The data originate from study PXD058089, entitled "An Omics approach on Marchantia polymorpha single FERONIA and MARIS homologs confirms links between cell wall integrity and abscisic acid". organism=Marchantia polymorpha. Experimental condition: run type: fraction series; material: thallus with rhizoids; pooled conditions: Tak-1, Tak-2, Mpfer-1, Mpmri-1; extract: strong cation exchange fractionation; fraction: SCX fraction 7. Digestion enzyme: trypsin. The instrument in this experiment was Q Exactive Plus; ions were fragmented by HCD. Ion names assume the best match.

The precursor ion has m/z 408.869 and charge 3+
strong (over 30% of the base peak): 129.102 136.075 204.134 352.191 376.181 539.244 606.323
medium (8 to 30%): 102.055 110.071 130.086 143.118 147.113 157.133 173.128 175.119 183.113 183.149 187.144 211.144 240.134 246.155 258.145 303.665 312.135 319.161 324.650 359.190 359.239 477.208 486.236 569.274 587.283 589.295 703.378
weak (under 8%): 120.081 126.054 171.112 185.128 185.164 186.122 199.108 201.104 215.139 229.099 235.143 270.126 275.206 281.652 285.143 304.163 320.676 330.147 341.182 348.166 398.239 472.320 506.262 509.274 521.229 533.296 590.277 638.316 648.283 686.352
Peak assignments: 147.113 y1, 204.134 y2, 319.161 y3, 376.181 y4, 539.244 y5, 270.126 y5++, 638.316 y6, 258.145 b2, 486.236 b4, 587.283 b5, 686.352 b6, 129.102 y1-H2O, 130.086 y1-NH3, 186.122 y2-H2O, 521.229 y5-H2O, 240.134 b2-H2O, 569.274 b5-H2O, 285.143 b5-H2O++, 312.135 int. PMT-H2O, 330.147 int. PMT, 102.055 imm(E), 136.075 imm(Y)
Rank 1: KEPMTVYGDGK (confidence 99%)
PTMs: none
Calculated monoisotopic mass: 1223.5856 Da
Cleavages seen: 8 of 10
Precursor neutral mass: 1223.585 Da
Order taken from the database: K1-E2, P3-M4